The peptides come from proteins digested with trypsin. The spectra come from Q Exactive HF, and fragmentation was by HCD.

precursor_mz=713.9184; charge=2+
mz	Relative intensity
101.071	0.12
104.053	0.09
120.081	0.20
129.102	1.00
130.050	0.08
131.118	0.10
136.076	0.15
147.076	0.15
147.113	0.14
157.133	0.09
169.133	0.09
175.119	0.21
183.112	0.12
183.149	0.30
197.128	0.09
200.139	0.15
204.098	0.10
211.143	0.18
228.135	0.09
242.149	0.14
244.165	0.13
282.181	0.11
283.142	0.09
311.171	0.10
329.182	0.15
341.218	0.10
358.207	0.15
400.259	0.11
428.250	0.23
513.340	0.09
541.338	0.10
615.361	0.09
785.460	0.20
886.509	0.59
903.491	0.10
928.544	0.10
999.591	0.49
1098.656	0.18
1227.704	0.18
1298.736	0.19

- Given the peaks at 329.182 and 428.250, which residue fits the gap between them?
  For a gap of 99.068, the match is valine (V), with residue mass 99.068.

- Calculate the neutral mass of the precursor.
  The calculation (m/z − 1.00728) × 2 returns 1425.822 Da.

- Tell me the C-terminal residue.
  R, that is, arginine.

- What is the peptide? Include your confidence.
  KAEVITAVQQLAR (prob. 90%)

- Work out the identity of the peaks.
  101.071,immonium Q
175.119,y1
183.112,b2-17
200.139,b2
228.135,internal VQ
242.149,internal QL
311.171,b3-18
329.182,b3
428.250,b4
513.340,a5
541.338,b5
615.361,y5
785.460,y7
886.509,y8
999.591,y9
1098.656,y10
1227.704,y11
1298.736,y12

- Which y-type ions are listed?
  y1, y5, y7, y8, y9, y10, y11 and y12.

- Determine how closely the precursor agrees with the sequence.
  -5.7 ppm, based on a calculated m/z of 713.9225.